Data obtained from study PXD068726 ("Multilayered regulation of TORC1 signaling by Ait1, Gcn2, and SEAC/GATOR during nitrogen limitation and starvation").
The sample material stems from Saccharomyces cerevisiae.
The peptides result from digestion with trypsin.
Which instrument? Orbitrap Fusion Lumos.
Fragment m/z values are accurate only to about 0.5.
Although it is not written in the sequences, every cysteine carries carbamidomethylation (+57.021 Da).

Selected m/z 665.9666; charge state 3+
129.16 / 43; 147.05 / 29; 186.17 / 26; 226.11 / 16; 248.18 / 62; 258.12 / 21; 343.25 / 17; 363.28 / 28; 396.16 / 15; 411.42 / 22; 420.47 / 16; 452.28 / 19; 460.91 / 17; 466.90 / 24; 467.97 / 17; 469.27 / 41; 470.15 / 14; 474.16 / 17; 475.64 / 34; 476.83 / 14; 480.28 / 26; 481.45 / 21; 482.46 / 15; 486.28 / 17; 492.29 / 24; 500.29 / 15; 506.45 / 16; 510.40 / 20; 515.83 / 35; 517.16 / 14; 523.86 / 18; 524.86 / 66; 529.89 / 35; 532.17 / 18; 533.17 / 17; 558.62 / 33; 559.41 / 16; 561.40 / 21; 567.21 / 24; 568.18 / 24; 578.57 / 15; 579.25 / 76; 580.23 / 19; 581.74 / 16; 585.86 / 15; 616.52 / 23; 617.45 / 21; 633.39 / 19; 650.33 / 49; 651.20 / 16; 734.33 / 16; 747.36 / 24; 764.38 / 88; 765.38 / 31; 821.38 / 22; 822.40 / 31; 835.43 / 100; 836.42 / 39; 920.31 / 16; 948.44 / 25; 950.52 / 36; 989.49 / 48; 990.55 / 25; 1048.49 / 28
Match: DKVHS[Phospho]GSEQLANASEDTK - about even; else DKVHSGS[Phospho]EQLANASEDTK - about even
The doubt is over which residue is modified.
Protein: Ran-specific GTPase-activating protein 2 (YRB2, P40517); Location: 175-192; Taxon: Saccharomyces cerevisiae; Precursor neutral mass: 1994.878 Da
Peaks accounted for (top candidate): 147.05 (y(1)), 248.18 (y(2)), 363.28 (y(3)), 492.29 (y(4)), 579.25 (y(5)), 650.33 (y(6)), 764.38 (y(7)), 835.43 (y(8)), 948.44 (y(9)), 343.25 (b(3)), 480.28 (b(4)), 396.16 (b(7)++), 920.31 (b(8)), 460.91 (b(8)++), 1048.49 (b(9)), 524.86 (b(9)++), 581.74 (b(10)++), 129.16 (y(1)-H2O), 747.36 (y(7)-NH3), 226.11 (b(2)-H2O), 822.40 (b(8)-H3PO4), 475.64 (b(9)-H3PO4++), 515.83 (b(9)-H2O++), 580.23 (y(5) isotope), 651.20 (y(6) isotope), 765.38 (y(7) isotope), 836.42 (y(8) isotope)